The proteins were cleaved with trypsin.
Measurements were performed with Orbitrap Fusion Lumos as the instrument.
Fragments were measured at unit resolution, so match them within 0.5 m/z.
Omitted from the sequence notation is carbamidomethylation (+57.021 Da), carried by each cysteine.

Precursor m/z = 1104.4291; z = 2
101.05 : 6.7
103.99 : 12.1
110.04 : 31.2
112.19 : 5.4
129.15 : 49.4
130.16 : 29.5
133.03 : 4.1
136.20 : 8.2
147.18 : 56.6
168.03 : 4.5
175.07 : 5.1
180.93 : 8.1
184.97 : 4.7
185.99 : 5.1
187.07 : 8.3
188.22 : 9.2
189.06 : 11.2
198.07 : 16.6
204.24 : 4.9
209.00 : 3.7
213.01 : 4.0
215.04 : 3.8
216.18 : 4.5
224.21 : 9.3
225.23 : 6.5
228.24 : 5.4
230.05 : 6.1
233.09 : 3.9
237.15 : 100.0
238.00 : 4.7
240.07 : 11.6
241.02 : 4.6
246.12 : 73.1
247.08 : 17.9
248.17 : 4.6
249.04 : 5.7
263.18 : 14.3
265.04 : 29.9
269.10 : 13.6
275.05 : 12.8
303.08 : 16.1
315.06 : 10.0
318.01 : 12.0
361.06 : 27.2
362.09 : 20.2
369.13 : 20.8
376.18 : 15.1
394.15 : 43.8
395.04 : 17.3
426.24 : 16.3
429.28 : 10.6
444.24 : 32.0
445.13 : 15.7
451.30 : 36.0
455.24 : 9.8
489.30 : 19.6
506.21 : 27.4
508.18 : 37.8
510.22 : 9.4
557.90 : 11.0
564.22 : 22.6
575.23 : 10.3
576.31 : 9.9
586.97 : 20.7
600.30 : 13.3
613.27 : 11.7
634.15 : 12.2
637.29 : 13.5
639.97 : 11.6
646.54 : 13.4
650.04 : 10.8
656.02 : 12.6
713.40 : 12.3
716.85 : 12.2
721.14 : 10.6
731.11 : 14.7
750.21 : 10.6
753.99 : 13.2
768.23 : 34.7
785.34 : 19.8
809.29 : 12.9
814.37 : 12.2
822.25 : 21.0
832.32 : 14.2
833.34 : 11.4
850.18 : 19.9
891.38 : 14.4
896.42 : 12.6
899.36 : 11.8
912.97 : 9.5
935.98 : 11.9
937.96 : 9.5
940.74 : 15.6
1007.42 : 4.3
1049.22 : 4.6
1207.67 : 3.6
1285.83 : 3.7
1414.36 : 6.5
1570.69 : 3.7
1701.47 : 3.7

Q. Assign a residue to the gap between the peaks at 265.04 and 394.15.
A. The residue matching the gap of 129.11 is glutamate (E), residue mass 129.04.

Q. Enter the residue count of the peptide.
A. The peptide is 18 residues long.

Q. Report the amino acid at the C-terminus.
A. It is lysine (K).

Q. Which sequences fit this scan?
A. TYEGMMHSSCQQEMM[+15.9949]DVK
Conf.: strong

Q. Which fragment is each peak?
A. {"imm M": 103.99, "imm H": 110.04, "y1-H2O": 129.15, "imm Y": 136.20, "y1": 147.18, "y2-H2O": 228.24, "a2": 237.15, "y2": 246.12, "b2": 265.04, "y3": 361.06, "b3-H2O": 376.18, "b3": 394.15, "b4": 451.30, "y4": 508.18, "b5-H2O": 564.22, "b6": 713.40, "y6-H2O": 750.21, "y6": 768.23, "b13^2": 785.34, "a7": 822.25, "b7-H2O": 832.32, "b7": 850.18, "y7": 896.42, "y8-NH3": 1007.42}

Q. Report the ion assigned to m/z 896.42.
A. Assignment for m/z 896.42: y7, i.e. the last 7 residues (QEMMDVK), charge 1+.

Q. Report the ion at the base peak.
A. m/z 237.15 represents a2, namely the first 2 residues (TY), charge 1+, minus CO.